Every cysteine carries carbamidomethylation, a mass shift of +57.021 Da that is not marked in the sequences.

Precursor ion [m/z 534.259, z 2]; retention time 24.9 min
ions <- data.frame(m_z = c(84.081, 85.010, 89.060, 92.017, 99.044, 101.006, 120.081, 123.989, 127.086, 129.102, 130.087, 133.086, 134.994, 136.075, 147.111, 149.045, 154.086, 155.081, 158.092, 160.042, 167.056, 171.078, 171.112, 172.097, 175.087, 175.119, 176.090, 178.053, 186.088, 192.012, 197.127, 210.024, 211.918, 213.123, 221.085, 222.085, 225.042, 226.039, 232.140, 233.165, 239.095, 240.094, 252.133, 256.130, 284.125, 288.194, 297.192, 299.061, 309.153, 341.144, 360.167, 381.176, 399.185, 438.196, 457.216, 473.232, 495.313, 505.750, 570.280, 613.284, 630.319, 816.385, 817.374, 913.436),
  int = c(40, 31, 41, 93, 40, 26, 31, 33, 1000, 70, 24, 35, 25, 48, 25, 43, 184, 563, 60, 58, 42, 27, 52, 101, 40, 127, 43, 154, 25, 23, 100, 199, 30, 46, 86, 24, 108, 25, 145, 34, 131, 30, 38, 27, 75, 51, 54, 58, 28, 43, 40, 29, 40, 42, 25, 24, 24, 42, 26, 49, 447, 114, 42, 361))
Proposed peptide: GPPGEP[+15.9949]GVEGR (prob. 0.70)
Measured neutral mass: 1066.503 Da
Explained peaks: y1 = 175.12; y2 = 232.14; y6 = 630.32; y8 = 816.39; y9 = 913.44; y9 2+ = 457.22; y10 2+ = 505.75; b2 = 155.08; b3 = 252.13; b4 = 309.15; b5 = 438.20; y1-NH3 = 158.09; a2 = 127.09; internal PGE = 284.13; internal PPGE = 381.18; internal EP[+15.9949]GV = 399.19

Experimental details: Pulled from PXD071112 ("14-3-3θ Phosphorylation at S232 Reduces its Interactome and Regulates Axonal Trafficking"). Species: Mus musculus. Sample details: material: cerebral cortex; genotype: 14-3-3θ S232A knock-in; sex: male; time: 3 months of age; extract: anti-14-3-3θ immunoprecipitation. Digestion: trypsin. MS instrument: LTQ Orbitrap Velos | fragmentation: HCD.